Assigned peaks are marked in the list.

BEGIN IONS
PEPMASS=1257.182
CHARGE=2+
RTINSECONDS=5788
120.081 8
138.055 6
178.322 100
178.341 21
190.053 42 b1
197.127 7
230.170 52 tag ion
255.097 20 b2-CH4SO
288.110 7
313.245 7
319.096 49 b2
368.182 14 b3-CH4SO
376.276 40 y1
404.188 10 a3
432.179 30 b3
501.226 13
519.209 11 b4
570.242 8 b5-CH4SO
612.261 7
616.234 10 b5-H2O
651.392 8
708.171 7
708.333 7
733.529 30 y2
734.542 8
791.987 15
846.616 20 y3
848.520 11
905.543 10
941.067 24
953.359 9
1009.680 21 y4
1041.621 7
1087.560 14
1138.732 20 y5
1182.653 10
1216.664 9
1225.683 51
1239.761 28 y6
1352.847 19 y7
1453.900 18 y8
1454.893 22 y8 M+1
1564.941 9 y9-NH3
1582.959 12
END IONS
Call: [+42.0106]-M[+15.9949]ELSDANLQTLTEYLK[+229.1629]K[+229.1629]
Probability: 0.99
Modified residues: acetylation on the N-terminus, oxidation on M1, a TMT 6/10/11-plex tag on K16 and a TMT 6/10/11-plex tag on K17
Intensity explained: 55%
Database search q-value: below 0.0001
Protein match: Exportin-2 (CSE1L, P55060)
Location: 1-17
Organism: Homo sapiens
Order not fixed by the main ion series: D5-Q9

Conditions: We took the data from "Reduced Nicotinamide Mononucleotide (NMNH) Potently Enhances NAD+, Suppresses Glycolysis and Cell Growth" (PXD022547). Species: Homo sapiens. Proteolysis was carried out with trypsin. Acquired on Orbitrap Fusion Lumos with HCD.